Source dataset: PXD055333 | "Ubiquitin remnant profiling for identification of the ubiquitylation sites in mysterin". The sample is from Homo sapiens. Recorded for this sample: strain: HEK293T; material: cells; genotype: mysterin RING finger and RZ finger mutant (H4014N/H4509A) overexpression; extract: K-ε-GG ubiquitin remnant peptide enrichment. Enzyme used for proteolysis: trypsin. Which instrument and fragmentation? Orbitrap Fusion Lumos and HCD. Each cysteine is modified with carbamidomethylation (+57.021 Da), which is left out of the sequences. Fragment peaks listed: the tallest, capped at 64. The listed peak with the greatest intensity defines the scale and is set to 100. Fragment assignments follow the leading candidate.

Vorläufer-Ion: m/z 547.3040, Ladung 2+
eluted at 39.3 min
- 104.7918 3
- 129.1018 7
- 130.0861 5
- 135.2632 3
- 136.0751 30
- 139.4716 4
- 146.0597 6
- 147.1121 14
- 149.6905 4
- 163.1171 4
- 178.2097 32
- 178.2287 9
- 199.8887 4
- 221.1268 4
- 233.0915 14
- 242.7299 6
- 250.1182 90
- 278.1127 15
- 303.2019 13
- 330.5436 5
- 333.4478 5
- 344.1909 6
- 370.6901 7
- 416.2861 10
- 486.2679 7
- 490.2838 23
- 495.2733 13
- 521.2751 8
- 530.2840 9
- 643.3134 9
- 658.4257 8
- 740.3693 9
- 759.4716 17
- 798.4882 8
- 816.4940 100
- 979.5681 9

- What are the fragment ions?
  y(7): 816.4940
a(2): 250.1182
imm(Y): 136.0751
y(8)++: 490.2838
y(6): 759.4716
b(2): 278.1127
y(1): 147.1121
y(3): 303.2019
y(4): 416.2861
y(8): 979.5681
y(5): 658.4257
y(7)-H2O: 798.4882
y(1)-H2O: 129.1018
int(TK(gg)): 344.1909
y(1)-NH3: 130.0861

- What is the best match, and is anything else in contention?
  #1 NYGTK(gg)LGVK: 99%

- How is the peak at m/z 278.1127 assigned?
  Ion b(2) is the peak at m/z 278.1127: the first 2 residues (NY), charge 1+.

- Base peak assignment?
  m/z 816.4940, ion y(7), the last 7 residues (GTKLGVK), charge 1+.